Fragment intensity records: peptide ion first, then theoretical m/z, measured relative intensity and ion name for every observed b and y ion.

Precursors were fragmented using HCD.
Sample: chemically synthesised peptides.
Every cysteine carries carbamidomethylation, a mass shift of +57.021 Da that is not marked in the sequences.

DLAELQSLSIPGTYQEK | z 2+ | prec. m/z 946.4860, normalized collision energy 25
147.11 10 y1
229.12 53 b2
276.16 18 y2
300.16 72 b3
404.21 34 y3
429.20 172 b4
542.28 119 b5
567.28 38 y4
668.33 14 y5
670.34 63 b6
675.85 4 y12 2+
725.35 12 y6
732.39 6 y13 2+
757.37 65 b7
796.91 1 y14 2+
822.40 999 y7
832.43 2 y15 2+
870.46 62 b8
935.48 98 y8
957.49 30 b9
1022.52 208 y9
1070.57 8 b10
1135.60 61 y10
1167.63 1 b11
1222.63 128 y11
1224.65 21 b12
1325.69 1 b13
1350.69 66 y12
1463.77 28 y13
1592.82 5 y14
1663.85 1 y15

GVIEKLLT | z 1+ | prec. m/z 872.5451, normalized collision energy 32
120.07 2 y1
157.10 40 b2
233.15 12 y2
270.18 367 b3
399.22 400 b4
474.33 152 y4
527.32 175 b5
603.37 60 y5
640.40 999 b6
716.46 18 y6
753.49 387 b7

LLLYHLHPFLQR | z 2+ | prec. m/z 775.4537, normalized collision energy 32
175.12 144 y1
227.18 529 b2
303.18 46 y2
340.26 206 b3
399.22 47 y6 2+
416.26 38 y3
503.32 23 b4
524.30 323 y8 2+
563.33 53 y4
605.83 246 y9 2+
640.38 338 b5
660.38 999 y5
662.37 229 y10 2+
718.91 113 y11 2+
753.47 238 b6
797.44 989 y6
890.52 143 b7
910.53 609 y7
1047.58 493 y8
1134.65 18 b9
1210.65 231 y9
1323.73 128 y10
1375.79 27 b11

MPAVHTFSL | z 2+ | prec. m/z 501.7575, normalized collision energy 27
110.07 14 imm H
132.10 145 y1
219.13 327 y2
229.10 61 b2
268.64 7 b5 2+
300.14 46 b3
319.16 44 b6 2+
366.20 28 y3
387.71 5 y7 2+
392.69 61 b7 2+
399.21 19 b4
436.24 999 y8 2+
467.25 20 y4
536.26 60 b5
604.31 104 y5
637.31 76 b6
703.38 58 y6
774.41 237 y7
784.38 90 b7
871.47 787 y8

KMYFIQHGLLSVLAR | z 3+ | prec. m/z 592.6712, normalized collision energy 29
175.12 207 y1
246.16 45 y2
260.14 103 b2
359.24 58 y3
458.31 60 y4
474.74 144 b7 2+
483.30 381 y9 2+
503.25 458 b8 2+
545.34 505 y5
547.33 105 y10 2+
559.79 313 b9 2+
570.27 87 b4
603.87 190 y11 2+
616.34 129 b10 2+
658.42 451 y6
659.85 58 b11 2+
677.40 403 y12 2+
683.36 108 b5
758.94 999 y13 2+
765.93 54 b13 2+
771.51 253 y7
811.42 199 b6
824.46 896 y14 2+
828.53 797 y8
965.59 275 y9
1093.65 110 y10
1206.73 54 y11

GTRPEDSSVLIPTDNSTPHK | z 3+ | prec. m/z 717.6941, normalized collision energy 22
147.11 9 y1
284.17 7 y2
342.18 8 y6 2+
381.22 40 y3
415.69 10 b8 2+
465.22 162 b9 2+
482.27 9 y4
498.74 681 y9 2+
521.76 563 b10 2+
555.28 118 y10 2+
569.30 71 y5
578.30 283 b11 2+
611.82 18 y11 2+
626.83 8 b12 2+
656.30 12 b6
683.35 12 y6
798.37 21 y7
830.36 33 b8
885.93 12 b17 2+
899.42 24 y8
929.43 194 b9
996.47 999 y9
1002.98 13 b19 2+
1042.52 418 b10
1109.56 66 y10
1155.60 271 b11
1222.64 25 y11

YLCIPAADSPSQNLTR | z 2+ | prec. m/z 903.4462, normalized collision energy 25
175.12 6 y1
276.17 10 y2
277.15 57 b2
389.25 2 y3
437.19 442 b3
503.29 8 y4
550.27 103 b4
628.82 196 y12 2+
631.35 3 y5
647.32 7 b5
685.36 38 y13 2+
718.36 10 b6
765.37 26 y14 2+
789.40 17 b7
815.44 49 y7
821.91 2 y15 2+
902.47 87 y8
904.42 8 b8
991.46 7 b9
1017.50 72 y9
1088.53 50 y10
1159.57 33 y11
1256.62 999 y12
1369.71 53 y13
1529.74 22 y14
1530.73 8 b14

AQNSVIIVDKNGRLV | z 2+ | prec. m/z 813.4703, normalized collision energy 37
118.09 437 y1
200.10 781 b2
314.15 198 b3
401.18 138 b4
558.34 171 y5
686.43 999 y6
801.46 474 y7
1013.61 666 y9
1126.69 817 y10
1225.76 171 y11
1312.79 193 y12
1426.84 115 y13

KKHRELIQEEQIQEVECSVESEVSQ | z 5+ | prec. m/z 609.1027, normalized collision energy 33
129.10 358 b2 2+
147.08 999 y1
234.11 366 y2
257.20 15 b2
333.18 40 y3
388.23 15 b9 3+
431.24 18 b10 3+
453.29 20 b7 2+
473.93 52 b11 3+
511.62 21 b12 3+
517.32 63 b8 2+
549.25 17 y5
554.31 51 b13 3+
581.84 99 b9 2+
597.32 98 b14 3+
630.35 29 b15 3+
646.36 168 b10 2+
673.36 32 b16 3+
678.29 30 y6
710.39 414 b11 2+
766.93 134 b12 2+
830.96 83 b13 2+
895.48 141 b14 2+
905.57 14 b7
945.02 39 b15 2+
1009.54 37 b16 2+

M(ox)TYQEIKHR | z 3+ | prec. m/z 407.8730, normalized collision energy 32
175.12 999 y1
277.18 109 y4 2+
312.18 620 y2
405.73 228 y6 2+
440.27 471 y3
487.26 410 y7 2+
553.36 299 y4
682.40 392 y5
810.46 165 y6

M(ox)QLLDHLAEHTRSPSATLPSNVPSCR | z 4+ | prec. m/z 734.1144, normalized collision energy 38
175.12 109 y1
260.12 108 y4 2+
276.10 161 b2
335.15 27 y2
377.68 11 b6 2+
389.19 146 b3
422.18 76 y3
458.72 76 y8 2+
515.26 10 y9 2+
519.23 999 y4
578.29 11 b15 3+
601.97 15 b16 3+
617.30 46 b5
618.30 115 y5
635.65 16 b17 3+
644.82 10 y12 2+
673.34 14 b18 3+
693.35 27 y13 2+
727.37 10 y20 3+
731.37 28 b12 2+
732.35 173 y6
736.86 10 y14 2+
754.36 37 b6
774.88 13 b13 2+
811.40 12 y22 3+
819.38 243 y7
866.93 34 b15 2+
867.44 56 b7
902.44 56 b16 2+
916.43 510 y8
920.45 12 b25 3+
933.97 16 y17 2+
938.48 26 b8
952.97 72 b17 2+
1009.51 46 b18 2+
1067.52 21 b9
1158.57 14 b21 2+

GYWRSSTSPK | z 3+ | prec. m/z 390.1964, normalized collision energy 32
147.11 653 y1
221.09 77 b2
244.17 739 y2
331.20 71 y3
381.71 146 y7 2+
474.75 999 y8 2+
556.28 30 y9 2+
606.31 79 y6

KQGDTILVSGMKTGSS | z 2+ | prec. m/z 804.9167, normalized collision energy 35
106.05 69 y1
193.08 245 y2
257.16 366 b2
314.18 126 b3
351.15 142 y4
429.21 533 b4
479.25 999 y5
500.28 302 b10 2+
530.26 153 b5
643.34 554 b6
667.31 364 y7
680.37 167 b13 2+
708.88 69 b14 2+
752.40 66 b15 2+
754.34 735 y8
756.43 488 b7
853.41 397 y9
855.49 393 b8
942.53 68 b9
966.49 403 y10
999.55 233 b10
1079.58 70 y11
1130.59 278 b11
1180.62 77 y12
1352.67 128 y14